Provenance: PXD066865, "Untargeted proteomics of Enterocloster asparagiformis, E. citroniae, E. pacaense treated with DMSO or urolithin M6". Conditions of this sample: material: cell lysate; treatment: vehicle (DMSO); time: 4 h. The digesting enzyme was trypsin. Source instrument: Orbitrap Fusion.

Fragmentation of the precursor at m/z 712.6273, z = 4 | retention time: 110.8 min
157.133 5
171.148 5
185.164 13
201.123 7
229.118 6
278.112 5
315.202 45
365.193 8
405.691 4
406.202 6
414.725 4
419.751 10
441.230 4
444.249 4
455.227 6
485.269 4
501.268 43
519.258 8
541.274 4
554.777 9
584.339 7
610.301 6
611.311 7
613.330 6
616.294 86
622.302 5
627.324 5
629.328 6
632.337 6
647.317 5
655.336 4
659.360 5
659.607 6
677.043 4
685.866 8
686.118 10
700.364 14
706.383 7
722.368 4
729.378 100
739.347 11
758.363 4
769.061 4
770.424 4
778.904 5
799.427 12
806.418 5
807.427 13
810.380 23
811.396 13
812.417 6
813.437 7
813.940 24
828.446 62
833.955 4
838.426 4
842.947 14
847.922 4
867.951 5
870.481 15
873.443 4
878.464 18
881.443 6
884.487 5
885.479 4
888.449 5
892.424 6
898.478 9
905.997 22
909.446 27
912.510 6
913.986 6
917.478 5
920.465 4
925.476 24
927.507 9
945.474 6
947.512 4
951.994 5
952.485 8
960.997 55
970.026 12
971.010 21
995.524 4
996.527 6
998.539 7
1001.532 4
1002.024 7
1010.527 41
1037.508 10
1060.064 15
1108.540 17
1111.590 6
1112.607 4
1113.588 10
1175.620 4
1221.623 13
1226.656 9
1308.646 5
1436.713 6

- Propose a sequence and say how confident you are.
  YNKGFEAVQALSQGKIDAVVIDGEPAK (confidence 0.99)

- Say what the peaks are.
  y(7)+	729.378
y(6)+	616.294
y(8)+	828.446
b(18)++	960.997
y(3)+	315.202
y(5)+	501.268
b(19)++	1010.527
b(8)+	909.446
y(16)++	813.940
b(17)++	925.476
b(7)+	810.380
y(18)++	905.997
b(10)+	1108.540
b(20)++	1060.064
y(17)++	870.481
b(11)+	1221.623
y(19)++	970.026
b(6)+	739.347
b(9)+	1037.508
y(11)+	1113.588
b(10)++	554.777
y(9)+	927.507
y(12)+	1226.656
b(9)++	519.258
b(18)-NH3++	952.485
y(7)++	365.193
y(14)++	706.383
y(2)-NH3+	201.123
y(10)+	998.539
b(11)++	611.311
b(19)-NH3++	1002.024
b(5)+	610.301
b(3)+	406.202
b(8)++	455.227
internal ID	229.118
b(8)-NH3+	892.424
b(13)+	1436.713
b(18)-H2O++	951.994
b(2)+	278.112
b(12)+	1308.646
b(16)++	867.951
y(15)++	770.424
b(15)+++	541.274
b(19)-H2O++	1001.532
y(8)++	414.725
b(7)++	405.691
y(4)+	444.249

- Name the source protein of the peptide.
  Polar amino acid transport system substrate-binding protein (ABID13_003438, A0A3E2VPV0, Enterocloster citroniae), residues 198 to 224 (other genes whose proteins hold it: 2).

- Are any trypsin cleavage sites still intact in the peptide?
  It contains 2, located after K3 and K15.

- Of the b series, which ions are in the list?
  b2, b3, b5, b6, b7, b8, b9, b10, b11, b12, b13, b15, b16, b17, b18, b19 and b20.

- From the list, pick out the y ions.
  y3, y4, y5, y6, y7, y8, y9, y10, y11, y12, y14, y15, y16, y17, y18 and y19.